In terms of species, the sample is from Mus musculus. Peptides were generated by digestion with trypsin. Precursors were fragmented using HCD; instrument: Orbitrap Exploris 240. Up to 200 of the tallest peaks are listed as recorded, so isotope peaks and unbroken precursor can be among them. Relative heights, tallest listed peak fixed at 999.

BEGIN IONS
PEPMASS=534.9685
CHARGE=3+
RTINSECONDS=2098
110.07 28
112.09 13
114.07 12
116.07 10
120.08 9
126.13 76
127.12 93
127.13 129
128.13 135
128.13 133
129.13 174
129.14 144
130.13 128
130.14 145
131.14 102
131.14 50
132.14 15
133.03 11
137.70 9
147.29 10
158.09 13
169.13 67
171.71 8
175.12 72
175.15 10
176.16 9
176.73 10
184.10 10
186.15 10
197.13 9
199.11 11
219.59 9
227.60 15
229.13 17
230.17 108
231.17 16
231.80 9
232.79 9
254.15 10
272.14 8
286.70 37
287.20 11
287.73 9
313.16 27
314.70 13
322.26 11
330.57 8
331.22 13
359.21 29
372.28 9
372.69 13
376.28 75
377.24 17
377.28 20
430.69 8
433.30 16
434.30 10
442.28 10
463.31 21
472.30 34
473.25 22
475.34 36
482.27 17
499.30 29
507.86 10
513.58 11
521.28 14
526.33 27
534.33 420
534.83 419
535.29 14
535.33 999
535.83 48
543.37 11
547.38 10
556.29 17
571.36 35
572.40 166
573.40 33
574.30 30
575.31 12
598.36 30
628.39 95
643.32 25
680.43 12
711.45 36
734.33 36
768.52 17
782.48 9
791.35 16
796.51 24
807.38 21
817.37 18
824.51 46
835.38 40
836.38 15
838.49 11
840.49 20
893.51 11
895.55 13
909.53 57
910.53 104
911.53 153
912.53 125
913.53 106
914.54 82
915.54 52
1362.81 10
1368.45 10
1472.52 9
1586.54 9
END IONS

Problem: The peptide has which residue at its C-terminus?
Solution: Residue: lysine (K).

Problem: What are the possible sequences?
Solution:
- (tmt)-DQTC(cam)TPVPVK(tmt) [99%]

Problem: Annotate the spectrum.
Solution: reporter ion at 126.13, reporter ion at 127.12, reporter ion at 127.13, reporter ion at 128.13, reporter ion at 128.13, reporter ion at 129.13, reporter ion at 129.14, reporter ion at 130.13, reporter ion at 130.14, reporter ion at 131.14, reporter ion at 131.14, reporter ion isotope at 132.14, intact tag at 230.17, intact tag isotope at 231.17, y3++ at 286.70, y3++ isotope at 287.20, y1 at 376.28, y1 isotope at 377.28, b2 at 473.25, y2 at 475.34, b3-H2O at 556.29, y3 at 572.40, y3 isotope at 573.40, b3 at 574.30, b3 isotope at 575.31, b4 at 734.33, y5 at 768.52, a5 at 807.38, b5-H2O at 817.37, b5 at 835.38, b5 isotope at 836.38

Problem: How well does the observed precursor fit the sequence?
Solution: The error is -1.0 ppm, given a calculated m/z of 534.9690.

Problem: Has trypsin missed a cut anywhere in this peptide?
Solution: None present.

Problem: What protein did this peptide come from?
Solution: Dihydropyrimidinase (Dpys, Q9EQF5), residues 480 to 489.